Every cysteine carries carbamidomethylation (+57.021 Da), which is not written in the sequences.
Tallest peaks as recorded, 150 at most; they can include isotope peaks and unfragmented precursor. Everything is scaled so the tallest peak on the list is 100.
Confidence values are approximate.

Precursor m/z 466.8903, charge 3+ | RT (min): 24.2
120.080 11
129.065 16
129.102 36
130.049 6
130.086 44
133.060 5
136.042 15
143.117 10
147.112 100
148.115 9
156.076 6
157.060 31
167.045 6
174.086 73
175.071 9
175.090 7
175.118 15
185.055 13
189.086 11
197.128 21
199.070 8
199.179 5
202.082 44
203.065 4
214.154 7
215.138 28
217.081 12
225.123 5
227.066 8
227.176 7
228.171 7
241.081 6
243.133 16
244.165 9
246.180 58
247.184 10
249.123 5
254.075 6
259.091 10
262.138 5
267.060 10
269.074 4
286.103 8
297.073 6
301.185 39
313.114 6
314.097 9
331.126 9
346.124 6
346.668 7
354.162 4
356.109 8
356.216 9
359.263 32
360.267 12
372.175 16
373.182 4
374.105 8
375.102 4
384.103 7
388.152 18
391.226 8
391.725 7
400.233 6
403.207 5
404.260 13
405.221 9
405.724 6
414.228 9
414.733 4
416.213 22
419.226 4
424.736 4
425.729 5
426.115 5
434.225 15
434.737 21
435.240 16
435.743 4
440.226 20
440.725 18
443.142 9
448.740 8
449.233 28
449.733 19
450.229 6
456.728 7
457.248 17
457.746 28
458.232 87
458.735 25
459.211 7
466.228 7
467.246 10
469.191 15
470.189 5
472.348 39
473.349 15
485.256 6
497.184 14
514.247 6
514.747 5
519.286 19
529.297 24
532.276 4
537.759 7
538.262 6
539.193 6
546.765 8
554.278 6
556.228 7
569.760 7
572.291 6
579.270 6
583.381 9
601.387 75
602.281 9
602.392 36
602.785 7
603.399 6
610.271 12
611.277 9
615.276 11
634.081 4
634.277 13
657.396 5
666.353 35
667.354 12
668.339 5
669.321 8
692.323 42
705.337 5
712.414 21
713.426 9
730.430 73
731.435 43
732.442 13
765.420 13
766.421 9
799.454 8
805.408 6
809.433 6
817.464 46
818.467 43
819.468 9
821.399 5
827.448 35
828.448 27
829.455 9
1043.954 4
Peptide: LEEDM(+15.99)VFDTKR
Confidence: 0.90
Molecular formula: C59H95N15O22S
Calculated monoisotopic mass: 1397.6497 Da
Mass error: -0.4 ppm
Matched intensity: 11%
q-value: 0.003
Protein's organism: Caenorhabditis elegans
Order not shown by the fragments: L1-E2, T9-K10
Identified fragments: 120.080 (imm. F), 175.118 (y1), 215.138 (a2), 225.123 (b2-H2O), 243.133 (b2), 354.162 (b3-H2O), 372.175 (b3), 373.182 (b3 13C), 404.260 (y3), 424.736 (y7-CH4SO^2), 456.728 (y7^2), 469.191 (b4-H2O), 514.247 (y8^2), 514.747 (y8^2 13C), 519.286 (y4), 569.760 (y9-H2O^2), 634.277 (y10-H2O^2), 666.353 (y5), 667.354 (y5 13C), 765.420 (y6), 766.421 (y6 13C)

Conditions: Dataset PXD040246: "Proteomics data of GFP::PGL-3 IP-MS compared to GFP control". The sample was prepared from Caenorhabditis elegans. enzyme=trypsin. Note that the data were acquired on Orbitrap Exploris 480 with HCD fragmentation.